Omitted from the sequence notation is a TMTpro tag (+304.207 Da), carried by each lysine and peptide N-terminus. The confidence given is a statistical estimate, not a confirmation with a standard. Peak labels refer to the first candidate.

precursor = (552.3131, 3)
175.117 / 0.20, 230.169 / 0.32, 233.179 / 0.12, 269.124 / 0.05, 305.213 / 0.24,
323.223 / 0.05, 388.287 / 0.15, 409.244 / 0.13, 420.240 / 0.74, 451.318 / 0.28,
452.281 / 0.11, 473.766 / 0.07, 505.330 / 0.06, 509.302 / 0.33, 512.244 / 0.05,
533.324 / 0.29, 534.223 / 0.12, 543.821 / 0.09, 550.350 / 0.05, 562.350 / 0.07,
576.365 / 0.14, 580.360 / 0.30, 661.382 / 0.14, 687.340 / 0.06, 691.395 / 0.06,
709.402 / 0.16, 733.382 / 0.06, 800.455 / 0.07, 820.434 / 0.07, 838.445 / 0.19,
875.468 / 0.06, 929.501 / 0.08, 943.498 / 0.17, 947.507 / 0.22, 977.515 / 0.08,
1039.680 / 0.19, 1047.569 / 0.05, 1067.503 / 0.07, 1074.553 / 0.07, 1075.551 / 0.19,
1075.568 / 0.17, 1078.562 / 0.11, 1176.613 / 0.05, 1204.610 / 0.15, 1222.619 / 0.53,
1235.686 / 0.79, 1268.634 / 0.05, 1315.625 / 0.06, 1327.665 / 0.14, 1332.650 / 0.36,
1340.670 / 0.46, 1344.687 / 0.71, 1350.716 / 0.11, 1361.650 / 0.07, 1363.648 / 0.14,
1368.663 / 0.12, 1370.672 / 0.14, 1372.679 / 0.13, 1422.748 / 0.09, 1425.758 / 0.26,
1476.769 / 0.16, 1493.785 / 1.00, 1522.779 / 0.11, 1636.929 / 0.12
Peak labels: whole tag (305.213), b4^2 (409.244), b1 (420.240), y1 (451.318), b5^2 (473.766), a2 (505.330), b2 (533.324), y2-18 (562.350), y2 (580.360), b3 (661.382), y3-18 (691.395), y3 (709.402), b4-17 (800.455), y4-18 (820.434), y4 (838.445), b5-17 (929.501), y5-17 (977.515), a6 (1047.569), b6 (1075.568), a7 (1176.613), b7 (1204.610), y7 (1235.686)
Interpretation: DIQREEEK, probability 99%
Modifications: only the fixed ones
Molecular formula: C58[13C]14H121N15[15N]4O24
Theoretical neutral mass: 1653.9183 Da
Error: -0.5 ppm
Share of listed intensity explained: 35%
Bonds covered: 7 of 7
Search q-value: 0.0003
Observed mass: 1653.917 Da
Stretches of unproven order: none

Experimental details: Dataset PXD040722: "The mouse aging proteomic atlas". Species: Mus musculus. Experimental condition: strain: C57BL/6J; genotype: wild type; mixed in run: ages 6, 15, 24 and 30 months. Enzyme used for proteolysis: trypsin. The instrument was Orbitrap Fusion Lumos.